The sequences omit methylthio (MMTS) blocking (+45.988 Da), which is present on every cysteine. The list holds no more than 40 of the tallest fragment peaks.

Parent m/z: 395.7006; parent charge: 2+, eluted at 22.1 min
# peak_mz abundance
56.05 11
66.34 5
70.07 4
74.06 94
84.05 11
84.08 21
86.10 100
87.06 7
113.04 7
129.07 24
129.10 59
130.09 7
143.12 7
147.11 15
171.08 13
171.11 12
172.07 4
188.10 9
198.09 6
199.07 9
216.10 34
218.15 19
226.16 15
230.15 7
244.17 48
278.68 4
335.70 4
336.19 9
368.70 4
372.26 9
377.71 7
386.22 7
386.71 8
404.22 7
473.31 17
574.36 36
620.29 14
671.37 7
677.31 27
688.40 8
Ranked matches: {"LGSEADAK": "almost certain, 99%"}
Modified residues: none | Calculated monoisotopic mass: 789.3868 Da | Precursor mass error: -0.3 ppm | Share of listed intensity explained: 43% | Backbone bonds with an ion: 5 of 7 | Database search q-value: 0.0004 | Taxon: Saccharomyces cerevisiae
Fragment matches: [(84.05, "immonium E-H2O"), (84.08, "immonium K-NH3"), (86.10, "immonium L/I"), (129.10, "y1-H2O+"), (130.09, "y1-NH3+"), (143.12, "a2+"), (147.11, "y1+"), (171.11, "b2+"), (218.15, "y2+"), (230.15, "a3+"), (404.22, "y4+"), (620.29, "y6+"), (677.31, "y7+")]

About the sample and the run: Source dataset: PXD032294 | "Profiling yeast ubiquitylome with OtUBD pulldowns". Sample source (organism): Saccharomyces cerevisiae. The sample was digested using trypsin. Note that the instrument was Q Exactive.